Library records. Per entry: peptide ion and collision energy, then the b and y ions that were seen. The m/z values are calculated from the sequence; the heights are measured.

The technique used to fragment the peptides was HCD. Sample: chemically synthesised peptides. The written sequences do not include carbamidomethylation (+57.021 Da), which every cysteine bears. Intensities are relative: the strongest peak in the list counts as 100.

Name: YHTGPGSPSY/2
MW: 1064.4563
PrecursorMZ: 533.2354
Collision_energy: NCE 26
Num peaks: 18
182.081 44 y1+
269.113 11 y2+
301.130 13 b2+
350.656 3 b7++
366.166 100 y3+
399.182 11 b8++
402.177 7 b3+
442.698 11 b9++
453.198 5 y4+
459.199 5 b4+
607.272 5 y6+
613.273 8 b6+
664.294 9 y7+
700.305 95 b7+
765.341 3 y8+
797.358 4 b8+
884.390 35 b9+
902.400 3 y9+

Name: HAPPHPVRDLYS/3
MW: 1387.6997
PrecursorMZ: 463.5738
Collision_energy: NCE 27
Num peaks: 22
106.050 12 y1+
202.108 1 b4++
209.103 38 b2+
269.113 7 y2+
270.638 40 b5++
306.156 5 b3+
368.698 1 b7++
403.209 54 b4+
425.227 40 y7++
493.756 11 y8++
504.262 4 b9++
540.268 23 b5+
542.283 4 y9++
560.804 10 b10++
590.809 38 y10++
626.328 7 y11++
642.336 4 b11++
653.325 6 y5+
752.394 8 y6+
849.446 100 y7+
986.505 3 y8+
1083.558 5 y9+

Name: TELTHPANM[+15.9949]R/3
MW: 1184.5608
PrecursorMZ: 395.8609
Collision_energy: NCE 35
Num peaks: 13
175.119 19 y1+
231.098 24 b2+
302.647 19 y5++
371.177 27 y6++
421.701 4 y7++
436.197 6 y3+
445.229 3 b4+
478.243 8 y8++
507.234 12 y4+
542.764 3 y9++
604.287 100 y5+
741.346 8 y6+
842.394 3 y7+

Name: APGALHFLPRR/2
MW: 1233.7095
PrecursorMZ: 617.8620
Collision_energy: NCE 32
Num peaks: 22
169.097 12 b2+
175.119 100 y1+
226.119 31 b3+
297.156 24 b4+
410.240 17 b5+
413.246 27 y6++
428.273 24 y3+
469.788 17 y7++
505.306 10 y8++
530.806 7 b10++
533.817 39 y9++
541.357 12 y4+
547.299 24 b6+
582.343 62 y10++
688.425 25 y5+
694.367 17 b7+
807.451 29 b8+
825.484 29 y6+
938.568 8 y7+
1060.605 26 b10+
1066.627 10 y9+
1163.680 2 y10+

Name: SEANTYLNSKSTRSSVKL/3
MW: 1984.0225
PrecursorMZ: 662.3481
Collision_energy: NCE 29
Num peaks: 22
132.102 14 y1+
217.082 100 b2+
260.197 19 y2+
288.119 18 b3+
359.265 3 y3+
402.162 6 b4+
546.822 2 y10++
603.844 16 y11++
660.386 27 y12++
741.917 39 y13++
790.478 3 y7+
792.441 39 y14++
849.463 48 y15++
863.424 3 b16++
877.510 14 y8+
884.981 92 y16++
927.471 6 b17++
949.503 3 y17++
1005.605 5 y9+
1092.637 7 y10+
1206.680 10 y11+
1319.764 3 y12+